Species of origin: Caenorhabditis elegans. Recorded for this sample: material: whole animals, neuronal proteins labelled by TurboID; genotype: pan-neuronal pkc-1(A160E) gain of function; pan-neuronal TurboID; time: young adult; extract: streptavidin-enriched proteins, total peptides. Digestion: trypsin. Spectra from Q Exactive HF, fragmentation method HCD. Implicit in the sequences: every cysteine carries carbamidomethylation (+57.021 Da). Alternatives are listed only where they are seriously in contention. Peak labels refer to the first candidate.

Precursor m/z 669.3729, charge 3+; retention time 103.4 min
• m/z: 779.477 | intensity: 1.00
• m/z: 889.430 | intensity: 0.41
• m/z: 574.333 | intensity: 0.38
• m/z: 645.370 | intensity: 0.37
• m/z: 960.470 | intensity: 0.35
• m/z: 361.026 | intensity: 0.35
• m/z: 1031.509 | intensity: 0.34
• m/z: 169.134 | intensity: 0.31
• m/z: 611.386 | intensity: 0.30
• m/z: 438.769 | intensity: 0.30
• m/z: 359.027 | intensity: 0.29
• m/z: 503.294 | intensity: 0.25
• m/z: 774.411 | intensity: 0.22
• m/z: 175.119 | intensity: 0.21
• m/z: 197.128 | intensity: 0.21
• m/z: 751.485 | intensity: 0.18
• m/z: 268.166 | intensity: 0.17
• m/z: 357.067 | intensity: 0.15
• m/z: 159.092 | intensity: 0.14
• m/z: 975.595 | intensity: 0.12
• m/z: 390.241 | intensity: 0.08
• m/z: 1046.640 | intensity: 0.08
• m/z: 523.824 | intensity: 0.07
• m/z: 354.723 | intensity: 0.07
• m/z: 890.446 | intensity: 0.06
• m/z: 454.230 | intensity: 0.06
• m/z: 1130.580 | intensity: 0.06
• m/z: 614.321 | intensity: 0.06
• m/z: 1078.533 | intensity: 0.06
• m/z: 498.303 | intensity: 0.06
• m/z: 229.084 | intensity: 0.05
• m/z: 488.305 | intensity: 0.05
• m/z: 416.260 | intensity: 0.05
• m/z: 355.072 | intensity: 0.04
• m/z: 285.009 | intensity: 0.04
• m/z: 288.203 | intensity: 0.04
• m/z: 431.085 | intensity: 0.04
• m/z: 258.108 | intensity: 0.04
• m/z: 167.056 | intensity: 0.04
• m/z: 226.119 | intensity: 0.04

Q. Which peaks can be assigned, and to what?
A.
175.119: y1
288.203: y2
416.260: y3
503.294: y4
574.333: y5
645.370: y6
774.411: y7
889.430: y8
960.470: y9
1031.509: y10
1130.580: y11
614.321: y12^2
498.303: b4
611.386: b5
354.723: b6^2
779.477: b7
390.241: b7^2
438.769: b8^2
975.595: b9
488.305: b9^2
1046.640: b10
523.824: b10^2
751.485: a7
169.134: PV-28 internal
197.128: PV internal
258.108: AAD internal
268.166: APV internal
454.230: PVAAD internal

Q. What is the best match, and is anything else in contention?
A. LRDILPAPVAADEAASQIR
ID confidence: secure, 99%
Also possible: none

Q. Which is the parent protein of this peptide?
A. Uncharacterized protein T27F2.1 (T27F2.1, Q22836), residues 5 to 23.

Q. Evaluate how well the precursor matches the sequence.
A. Error in ppm: +0.6 (calculated m/z 669.3725).